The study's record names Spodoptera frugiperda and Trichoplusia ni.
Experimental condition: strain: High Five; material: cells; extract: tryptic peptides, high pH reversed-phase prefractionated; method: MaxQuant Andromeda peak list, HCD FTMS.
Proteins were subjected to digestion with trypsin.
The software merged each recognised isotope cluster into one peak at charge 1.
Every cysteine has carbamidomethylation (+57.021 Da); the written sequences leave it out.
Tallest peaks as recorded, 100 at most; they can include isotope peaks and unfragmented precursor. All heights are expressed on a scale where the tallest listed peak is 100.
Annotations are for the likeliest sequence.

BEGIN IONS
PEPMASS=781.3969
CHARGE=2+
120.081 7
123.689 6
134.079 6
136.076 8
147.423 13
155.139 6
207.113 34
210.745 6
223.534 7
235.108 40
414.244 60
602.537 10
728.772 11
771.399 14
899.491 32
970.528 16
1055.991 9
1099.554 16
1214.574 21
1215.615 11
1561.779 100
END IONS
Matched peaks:
- 414.244: y4+
- 771.399: y7+
- 899.491: y8+
- 970.528: y9+
- 1099.554: y10+
- 235.108: b2+
- 207.113: a2+
- 1561.779: prec+
- 120.081: imm F
Putative peptide: SFLDEAKELDAPAR
Est. probability: 90%
Other possibilities: none
Explained intensity: 74%
Cleavages seen: 6 of 13
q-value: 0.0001
Protein: Ubiquitin carboxyl-terminal hydrolase (LOC113497019, A0A7E5VV85)
Residues: 120-133
Protein's organism: Trichoplusia ni
Neutral mass: 1560.779 Da
Order not fixed by the main ion series: S1-F2, L3-D4, E8-D10, A11-R14